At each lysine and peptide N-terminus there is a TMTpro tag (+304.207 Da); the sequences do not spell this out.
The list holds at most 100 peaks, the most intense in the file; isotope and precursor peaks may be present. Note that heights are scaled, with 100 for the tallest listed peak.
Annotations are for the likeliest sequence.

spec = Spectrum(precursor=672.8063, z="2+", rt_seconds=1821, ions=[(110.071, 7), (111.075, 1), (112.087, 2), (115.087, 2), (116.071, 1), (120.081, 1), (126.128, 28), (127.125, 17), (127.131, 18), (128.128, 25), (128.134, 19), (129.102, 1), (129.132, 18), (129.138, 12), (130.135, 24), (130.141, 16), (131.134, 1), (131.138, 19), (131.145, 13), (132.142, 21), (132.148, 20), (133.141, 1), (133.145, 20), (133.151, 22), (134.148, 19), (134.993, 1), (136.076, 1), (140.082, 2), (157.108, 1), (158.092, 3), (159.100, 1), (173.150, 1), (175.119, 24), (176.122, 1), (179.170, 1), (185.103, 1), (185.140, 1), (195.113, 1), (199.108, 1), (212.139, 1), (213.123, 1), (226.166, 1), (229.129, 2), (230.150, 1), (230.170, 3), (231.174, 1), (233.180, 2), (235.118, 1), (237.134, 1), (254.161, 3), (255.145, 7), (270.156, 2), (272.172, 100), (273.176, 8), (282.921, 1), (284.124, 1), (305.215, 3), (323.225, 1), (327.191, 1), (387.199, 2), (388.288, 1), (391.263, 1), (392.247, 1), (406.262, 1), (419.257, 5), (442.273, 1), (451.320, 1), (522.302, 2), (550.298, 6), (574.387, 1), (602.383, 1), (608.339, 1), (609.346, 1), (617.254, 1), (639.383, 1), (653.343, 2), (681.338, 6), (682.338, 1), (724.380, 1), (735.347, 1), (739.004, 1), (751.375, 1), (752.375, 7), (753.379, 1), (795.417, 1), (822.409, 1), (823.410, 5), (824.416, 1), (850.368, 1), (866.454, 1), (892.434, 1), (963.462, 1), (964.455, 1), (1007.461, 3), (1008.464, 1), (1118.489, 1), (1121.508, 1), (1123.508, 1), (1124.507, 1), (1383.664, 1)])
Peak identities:
- 175.12: y1
- 272.17: y2
- 387.20: y3
- 419.26: b1
- 157.11: y1-H2O
- 158.09: y1-NH3
- 254.16: y2-H2O
- 255.15: y2-NH3
- 391.26: a1
- 112.09: imm. R-NH3
- 305.22: cleaved tag
- 126.13: reporter ion
- 127.13: reporter ion
- 127.13: reporter ion
- 128.13: reporter ion
- 128.13: reporter ion
- 129.13: reporter ion
- 129.14: reporter ion
- 130.14: reporter ion
- 130.14: reporter ion
- 131.13: reporter ion
- 131.14: reporter ion
- 131.15: reporter ion
- 132.14: reporter ion
- 132.15: reporter ion
- 133.14: reporter ion
- 133.15: reporter ion
- 133.15: reporter ion
- 134.15: reporter ion
- 176.12: y1 isotope
- 273.18: y2 isotope
Possible identities:
1) NM[+15.9949]M[+15.9949]AACDPR (high)
Calculated mass: 1343.5957 Da; Precursor error: +1.8 ppm; Backbone bonds with an ion: 4 of 8; Observed mass: 1343.598 Da; Residues whose order the peaks leave open: M2-C6

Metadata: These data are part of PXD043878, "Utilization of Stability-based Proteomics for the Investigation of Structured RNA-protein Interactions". The sample under study is from Homo sapiens. Sample details: strain: LNCaP; material: nuclear lysate. Protease used: trypsin. MS/MS on Orbitrap Exploris 480, fragmentation by HCD.